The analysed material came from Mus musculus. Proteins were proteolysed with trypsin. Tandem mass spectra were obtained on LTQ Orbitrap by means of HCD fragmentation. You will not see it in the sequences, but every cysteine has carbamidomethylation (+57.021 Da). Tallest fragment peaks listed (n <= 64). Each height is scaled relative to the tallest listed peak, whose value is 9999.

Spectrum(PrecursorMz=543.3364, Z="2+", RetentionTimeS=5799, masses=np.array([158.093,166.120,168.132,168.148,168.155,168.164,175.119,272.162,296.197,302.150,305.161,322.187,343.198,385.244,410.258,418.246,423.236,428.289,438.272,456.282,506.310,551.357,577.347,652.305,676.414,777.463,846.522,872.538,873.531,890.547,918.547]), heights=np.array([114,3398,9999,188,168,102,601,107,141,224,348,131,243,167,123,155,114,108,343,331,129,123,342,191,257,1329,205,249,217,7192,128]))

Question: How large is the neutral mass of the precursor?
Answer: 1084.658 Da, from (m/z − 1.00728) × 2.

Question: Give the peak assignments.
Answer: 175.119 -> y1+, 322.187 -> y2+, 506.310 -> y4+, 577.347 -> y5+, 676.414 -> y6+, 777.463 -> y7+, 890.547 -> y8+, 410.258 -> b3+, 158.093 -> y1-NH3+, 305.161 -> y2-NH3+, 418.246 -> y3-NH3+, 872.538 -> y8-H2O+, 168.132 -> a1+, 272.162 -> TVA internal, 343.198 -> TVAA internal, 385.244 -> LTVA internal

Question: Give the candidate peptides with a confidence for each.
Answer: [+32.0564]-YLTVAAIFR [0.90]

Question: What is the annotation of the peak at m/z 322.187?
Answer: m/z 322.187 corresponds to y2+, i.e. the last 2 residues (FR), charge 1+.

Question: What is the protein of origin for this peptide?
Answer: Tubulin beta-2A chain (Tubb2a, Q7TMM9), residues 310 to 318; number of other genes with the same peptide: 1.

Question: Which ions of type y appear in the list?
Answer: y1, y2, y4, y5, y6, y7 and y8.